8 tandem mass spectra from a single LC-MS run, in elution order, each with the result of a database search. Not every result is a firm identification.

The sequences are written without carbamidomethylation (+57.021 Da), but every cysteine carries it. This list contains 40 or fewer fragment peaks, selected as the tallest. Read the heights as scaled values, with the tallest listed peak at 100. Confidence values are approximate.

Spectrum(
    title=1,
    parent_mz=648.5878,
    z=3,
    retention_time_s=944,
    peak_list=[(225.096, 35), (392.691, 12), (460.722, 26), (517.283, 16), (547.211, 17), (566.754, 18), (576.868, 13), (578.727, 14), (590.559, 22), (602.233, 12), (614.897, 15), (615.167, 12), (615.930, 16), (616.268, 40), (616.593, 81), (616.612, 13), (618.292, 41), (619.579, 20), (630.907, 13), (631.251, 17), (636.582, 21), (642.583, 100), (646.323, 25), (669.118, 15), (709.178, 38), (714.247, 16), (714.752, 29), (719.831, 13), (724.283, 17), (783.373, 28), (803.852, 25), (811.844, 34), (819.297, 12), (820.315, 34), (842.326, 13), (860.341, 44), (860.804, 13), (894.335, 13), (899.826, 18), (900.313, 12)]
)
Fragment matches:
ion	m/z
b2	225.096
y7²⁺	460.722
y4	517.283
prec-H3PO4³⁺	615.930
y10²⁺	618.292
y15³⁺	619.579
prec-H2O³⁺	642.583
y5	646.323
b6	709.178
b12²⁺	714.247
b7-H3PO4	724.283
y6	783.373
y14²⁺	860.341
Sequences that fit:
1) SHS[+79.9663]DSDLSDHHEPICK	55%
2) SHSDS[+79.9663]DLSDHHEPICK	30%
Same sequence; the site is what is uncertain.

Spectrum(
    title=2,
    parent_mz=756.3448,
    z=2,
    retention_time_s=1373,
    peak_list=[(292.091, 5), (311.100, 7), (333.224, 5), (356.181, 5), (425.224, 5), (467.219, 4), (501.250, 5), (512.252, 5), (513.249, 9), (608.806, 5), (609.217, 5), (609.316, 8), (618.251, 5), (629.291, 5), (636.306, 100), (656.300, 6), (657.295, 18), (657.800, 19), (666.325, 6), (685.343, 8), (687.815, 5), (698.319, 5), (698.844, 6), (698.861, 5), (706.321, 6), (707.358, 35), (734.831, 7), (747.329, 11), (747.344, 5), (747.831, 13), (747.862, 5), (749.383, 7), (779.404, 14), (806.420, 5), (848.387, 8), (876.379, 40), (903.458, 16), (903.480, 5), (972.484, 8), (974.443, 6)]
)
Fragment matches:
ion	m/z
b5	609.217
y7	636.306
y13²⁺	657.295
y13²⁺ isotope	657.800
prec-H3PO4²⁺	707.358
prec-H2O²⁺	747.344
prec-NH3²⁺	747.831
y8	749.383
y9	806.420
a8	848.387
b8	876.379
y10	903.458
y11-H3PO4	972.484
Sequences that fit:
1) TPKDS[+79.9663]PGIPPSAGAH	80%
2) T[+79.9663]PKDSPGIPPSAGAH	5%
Same sequence; the site is what is uncertain.

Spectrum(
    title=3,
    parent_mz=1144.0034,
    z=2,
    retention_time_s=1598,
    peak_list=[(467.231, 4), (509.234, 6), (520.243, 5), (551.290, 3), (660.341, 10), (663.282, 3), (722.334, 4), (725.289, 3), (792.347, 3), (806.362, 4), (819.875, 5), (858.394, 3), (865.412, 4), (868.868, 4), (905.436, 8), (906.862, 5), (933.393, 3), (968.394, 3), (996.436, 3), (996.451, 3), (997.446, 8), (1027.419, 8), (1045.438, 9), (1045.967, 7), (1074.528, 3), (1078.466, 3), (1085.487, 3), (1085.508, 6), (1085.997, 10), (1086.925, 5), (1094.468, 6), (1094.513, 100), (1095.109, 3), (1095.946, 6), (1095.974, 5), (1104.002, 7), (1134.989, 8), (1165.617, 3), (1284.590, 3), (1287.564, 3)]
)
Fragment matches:
ion	m/z
internal PGPAEG	509.234
b6	551.290
y5	660.341
b10	905.436
y18²⁺	968.394
y20-H3PO4²⁺	996.451
y20²⁺	1045.438
prec-H3PO4²⁺	1094.513
prec-NH3²⁺	1134.989
Sequences that fit:
1) VPGPAEGPAEPAAEAS[+79.9663]DEAERR isolated at M+1	60%

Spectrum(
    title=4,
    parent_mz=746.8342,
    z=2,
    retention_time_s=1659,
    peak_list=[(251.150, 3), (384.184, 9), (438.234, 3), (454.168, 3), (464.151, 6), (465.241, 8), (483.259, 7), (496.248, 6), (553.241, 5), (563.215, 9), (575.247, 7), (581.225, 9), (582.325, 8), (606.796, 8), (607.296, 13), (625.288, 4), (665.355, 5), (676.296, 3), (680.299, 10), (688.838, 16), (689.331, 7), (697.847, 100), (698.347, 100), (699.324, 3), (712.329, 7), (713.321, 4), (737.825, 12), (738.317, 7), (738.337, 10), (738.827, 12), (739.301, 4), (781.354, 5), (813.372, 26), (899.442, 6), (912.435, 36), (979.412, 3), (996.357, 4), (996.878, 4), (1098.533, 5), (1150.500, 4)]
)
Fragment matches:
ion	m/z
b4-H3PO4	384.184
b4-H2O	464.151
b5-H3PO4	483.259
y4	496.248
b5-H2O	563.215
b5	581.225
b6-H3PO4	582.325
y11²⁺	606.796
y5	625.288
b6	680.299
prec-H3PO4²⁺	697.847
prec-H3PO4²⁺ isotope	698.347
y6	712.329
prec-H2O²⁺	737.825
prec-NH3²⁺	738.317
b7	781.354
y7	813.372
b9-H3PO4	899.442
y8	912.435
b9-H2O	979.412
y10	1098.533
Sequences that fit:
1) S[+79.9663]LNSVVTSEPDKH	99%
Formula: C59H98N17O26P; Monoisotopic mass: 1491.6607 Da

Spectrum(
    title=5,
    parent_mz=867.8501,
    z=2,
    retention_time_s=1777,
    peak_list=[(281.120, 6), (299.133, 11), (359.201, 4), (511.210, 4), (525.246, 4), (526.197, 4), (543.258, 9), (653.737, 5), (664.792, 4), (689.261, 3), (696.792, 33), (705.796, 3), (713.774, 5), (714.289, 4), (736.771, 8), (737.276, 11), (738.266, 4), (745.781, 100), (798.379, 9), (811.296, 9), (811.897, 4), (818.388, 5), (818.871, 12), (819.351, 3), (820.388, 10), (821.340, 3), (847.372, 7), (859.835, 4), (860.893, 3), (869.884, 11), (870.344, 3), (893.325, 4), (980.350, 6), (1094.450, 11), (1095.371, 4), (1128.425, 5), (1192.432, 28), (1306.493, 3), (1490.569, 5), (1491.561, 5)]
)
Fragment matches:
ion	m/z
internal PSN-H2O	281.120
internal PSN	299.133
y3	359.201
internal PSNPD	511.210
b5-H2O	525.246
y4	526.197
b5	543.258
y11²⁺	653.737
y5	689.261
y13-H3PO4²⁺	696.792
y13-H2O²⁺	736.771
y13-NH3²⁺	737.276
y13²⁺	745.781
y14²⁺	811.296
prec-H3PO4²⁺	818.871
y7	893.325
y8	980.350
y10-H3PO4	1094.450
y9	1095.371
y10-CH4SO	1128.425
y10	1192.432
y11	1306.493
y13	1490.569
y13 isotope	1491.561
Sequences that fit:
1) LMPSNPDSGM[+15.9949]YS[+79.9663]PSR	98%
Formula: C68H108N19O28PS2; Monoisotopic mass: 1733.6790 Da

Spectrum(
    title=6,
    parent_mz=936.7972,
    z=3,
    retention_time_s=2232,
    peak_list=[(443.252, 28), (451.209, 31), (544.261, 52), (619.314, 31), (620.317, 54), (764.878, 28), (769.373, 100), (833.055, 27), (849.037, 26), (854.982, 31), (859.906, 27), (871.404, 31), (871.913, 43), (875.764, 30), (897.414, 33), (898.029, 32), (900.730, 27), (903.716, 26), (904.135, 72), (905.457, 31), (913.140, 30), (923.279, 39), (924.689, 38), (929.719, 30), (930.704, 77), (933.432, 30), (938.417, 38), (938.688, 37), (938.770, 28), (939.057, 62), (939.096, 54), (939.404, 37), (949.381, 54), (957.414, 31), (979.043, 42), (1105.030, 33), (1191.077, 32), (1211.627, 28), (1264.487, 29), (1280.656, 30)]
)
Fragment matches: none made
Sequences that fit: none found

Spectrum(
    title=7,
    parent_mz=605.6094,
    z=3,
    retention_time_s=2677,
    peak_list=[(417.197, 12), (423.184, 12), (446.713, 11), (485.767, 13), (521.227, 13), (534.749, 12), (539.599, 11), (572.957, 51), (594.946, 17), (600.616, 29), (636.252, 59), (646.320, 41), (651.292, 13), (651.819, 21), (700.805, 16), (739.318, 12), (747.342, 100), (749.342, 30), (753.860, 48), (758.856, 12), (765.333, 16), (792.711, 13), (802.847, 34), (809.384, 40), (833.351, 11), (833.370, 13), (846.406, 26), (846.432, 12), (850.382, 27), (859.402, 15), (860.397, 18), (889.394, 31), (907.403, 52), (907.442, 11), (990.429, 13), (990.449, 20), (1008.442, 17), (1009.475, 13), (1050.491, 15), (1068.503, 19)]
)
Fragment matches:
ion	m/z
b9-H3PO4²⁺	485.767
b9²⁺	534.749
prec-H3PO4³⁺	572.957
y11-H3PO4²⁺	651.819
y11²⁺	700.805
y6	747.342
y13-H3PO4²⁺	753.860
y13²⁺	802.847
y7	846.406
y14-H2O²⁺	850.382
y14²⁺	859.402
b9-H2O	1050.491
b9	1068.503
Sequences that fit:
1) PIFGS[+79.9663]LHHVPDLSCR	50%

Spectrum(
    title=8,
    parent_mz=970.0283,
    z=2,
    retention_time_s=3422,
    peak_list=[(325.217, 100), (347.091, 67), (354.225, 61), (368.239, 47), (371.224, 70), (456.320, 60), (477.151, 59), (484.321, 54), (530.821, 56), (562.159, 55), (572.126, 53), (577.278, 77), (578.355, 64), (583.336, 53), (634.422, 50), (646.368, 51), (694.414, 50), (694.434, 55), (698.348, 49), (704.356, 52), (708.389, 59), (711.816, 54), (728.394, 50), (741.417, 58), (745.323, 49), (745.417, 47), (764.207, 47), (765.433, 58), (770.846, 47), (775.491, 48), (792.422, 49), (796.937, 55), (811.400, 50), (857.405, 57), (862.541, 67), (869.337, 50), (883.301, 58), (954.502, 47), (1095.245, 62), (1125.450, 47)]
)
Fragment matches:
ion	m/z
b4	371.224
a5	456.320
b5	484.321
y7	694.414
b9-H3PO4	862.541
Sequences that fit:
1) LGSLLPVLS[+79.9663]PTSLPSPLPA	60%

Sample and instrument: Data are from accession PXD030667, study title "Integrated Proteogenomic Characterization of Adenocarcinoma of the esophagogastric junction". The biological material was derived from Homo sapiens. Peptides were generated by digestion with trypsin. The spectra were recorded on autoflex.